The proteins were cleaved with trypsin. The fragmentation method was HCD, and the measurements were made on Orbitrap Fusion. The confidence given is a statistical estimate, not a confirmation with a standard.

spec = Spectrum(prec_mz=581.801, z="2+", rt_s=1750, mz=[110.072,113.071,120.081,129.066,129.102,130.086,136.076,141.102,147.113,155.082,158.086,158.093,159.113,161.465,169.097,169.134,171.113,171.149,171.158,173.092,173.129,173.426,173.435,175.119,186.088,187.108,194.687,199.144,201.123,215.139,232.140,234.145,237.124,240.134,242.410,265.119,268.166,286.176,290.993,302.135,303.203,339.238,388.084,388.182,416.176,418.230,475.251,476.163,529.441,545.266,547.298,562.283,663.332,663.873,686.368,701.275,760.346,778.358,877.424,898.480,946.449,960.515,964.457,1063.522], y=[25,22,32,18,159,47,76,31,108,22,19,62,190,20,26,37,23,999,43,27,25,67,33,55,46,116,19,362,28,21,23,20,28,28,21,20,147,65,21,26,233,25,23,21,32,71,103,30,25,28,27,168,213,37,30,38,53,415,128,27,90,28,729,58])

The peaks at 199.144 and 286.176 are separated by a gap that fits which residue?
The difference is 87.032, which corresponds to serine (S), residue mass 87.032.

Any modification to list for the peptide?
No reportable modification.

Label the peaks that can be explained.
a2 = 171.149; y10 = 964.457; y8 = 778.358; b2 = 199.144; y3 = 303.203; y7 = 663.332; int. VS-CO = 159.113; y6 = 562.283; y1-H2O = 129.102; b3-H2O = 268.166; y9 = 877.424; int. VS = 187.108; y1 = 147.113; y5 = 475.251; y10-H2O = 946.449; y4 = 418.230; b3 = 286.176; y11 = 1063.522; y8-H2O = 760.346; y1-NH3 = 130.086; int. SVD = 302.135; int. VS-H2O = 169.097

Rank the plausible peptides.
1) VVSVDTSGDGVK (99%)

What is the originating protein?
Dihydrolipoyl dehydrogenase (BVRB_3g059720, A0A0J8CTT4, Beta vulgaris), residues 279 to 290.

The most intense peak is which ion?
You are looking at a2 at m/z 171.149, which corresponds to the first 2 residues (VV), charge 1+, minus CO.